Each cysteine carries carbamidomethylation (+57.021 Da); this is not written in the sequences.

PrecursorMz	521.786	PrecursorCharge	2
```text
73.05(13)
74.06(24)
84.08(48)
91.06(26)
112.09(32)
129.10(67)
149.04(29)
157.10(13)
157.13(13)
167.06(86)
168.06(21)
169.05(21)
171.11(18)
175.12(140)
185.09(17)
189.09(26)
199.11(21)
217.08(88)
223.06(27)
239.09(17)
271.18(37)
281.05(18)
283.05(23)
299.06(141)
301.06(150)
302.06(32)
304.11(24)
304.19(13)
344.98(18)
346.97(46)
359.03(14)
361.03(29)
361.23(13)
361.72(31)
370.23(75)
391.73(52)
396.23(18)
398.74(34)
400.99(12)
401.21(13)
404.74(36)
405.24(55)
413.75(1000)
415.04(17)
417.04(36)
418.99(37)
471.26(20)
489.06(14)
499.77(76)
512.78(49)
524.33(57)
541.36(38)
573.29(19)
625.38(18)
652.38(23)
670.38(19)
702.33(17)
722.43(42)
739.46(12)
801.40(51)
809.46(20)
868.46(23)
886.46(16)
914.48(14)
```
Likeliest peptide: TDSPTPLRR, very strong
Mods: none | Elemental formula: C43H75N15O15 | Calculated mass: 1041.5567 Da | Source protein: Halogenase (FRAAL0926, Q0RS73) | Taxon: Frankia alni | Precursor neutral mass: 1041.557 Da | Residues the ladder does not order: P4-T5, P6-R8
What each peak is:
413.75  y7++
175.12  y1
217.08  b2
370.23  y6++
524.33  y4-NH3
405.24  y7-NH3++
512.78  parent-H2O++
722.43  y6-NH3
541.36  y4
271.18  y4++
404.74  y7-H2O++
112.09  R-NH3 immonium
361.72  y6-NH3++
189.09  a2
74.06  a1
304.11  b3
868.46  b8
199.11  internal PT
809.46  y7-NH3
471.26  y8++
625.38  y5-NH3
171.11  internal PT-CO
185.09  internal SP
157.10  internal SP-CO
361.23  y6-H2O++
739.46  y6

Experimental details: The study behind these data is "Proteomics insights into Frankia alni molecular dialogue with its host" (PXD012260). The biological material was derived from Frankia alni ACN14a. Conditions of this sample: strain: ACN14a. The peptides come from proteins digested with trypsin. The data come from Q Exactive.